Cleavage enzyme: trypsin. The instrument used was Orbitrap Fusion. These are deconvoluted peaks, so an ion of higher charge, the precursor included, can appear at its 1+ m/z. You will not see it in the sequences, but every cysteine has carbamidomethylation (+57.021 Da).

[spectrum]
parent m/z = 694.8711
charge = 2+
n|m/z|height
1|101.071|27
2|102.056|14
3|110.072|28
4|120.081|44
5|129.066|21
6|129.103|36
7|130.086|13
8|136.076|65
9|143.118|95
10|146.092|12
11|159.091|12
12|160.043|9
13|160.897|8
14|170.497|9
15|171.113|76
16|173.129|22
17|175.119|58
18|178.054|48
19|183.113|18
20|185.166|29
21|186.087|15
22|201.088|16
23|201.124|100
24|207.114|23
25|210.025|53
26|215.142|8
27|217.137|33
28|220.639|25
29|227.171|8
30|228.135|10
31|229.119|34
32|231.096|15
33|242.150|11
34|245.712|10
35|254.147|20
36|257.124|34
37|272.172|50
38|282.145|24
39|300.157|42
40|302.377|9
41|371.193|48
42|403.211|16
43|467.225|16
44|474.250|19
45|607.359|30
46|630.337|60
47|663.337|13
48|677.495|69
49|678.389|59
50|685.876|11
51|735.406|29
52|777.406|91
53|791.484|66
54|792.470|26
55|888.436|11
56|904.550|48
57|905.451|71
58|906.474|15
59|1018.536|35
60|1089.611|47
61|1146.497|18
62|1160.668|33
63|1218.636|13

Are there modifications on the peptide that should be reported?
No.

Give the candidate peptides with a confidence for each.
* AVEALQFGVAMPR, confident, 99%

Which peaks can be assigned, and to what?
a2: 143.118
y7: 777.406
b2: 171.113
y6: 630.337
y1: 175.119
y2: 272.172
b4: 371.193
immonium F: 120.081
b3: 300.157
y9: 1018.536
immonium Q: 101.071
b3-H2O: 282.145
y4: 474.250
y3: 403.211
immonium E: 102.056
y11: 1218.636
y8-NH3: 888.436
precursor-H2O++: 685.876
internal GVA: 228.135

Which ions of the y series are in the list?
y1, y2, y3, y4, y6, y7, y9 and y11.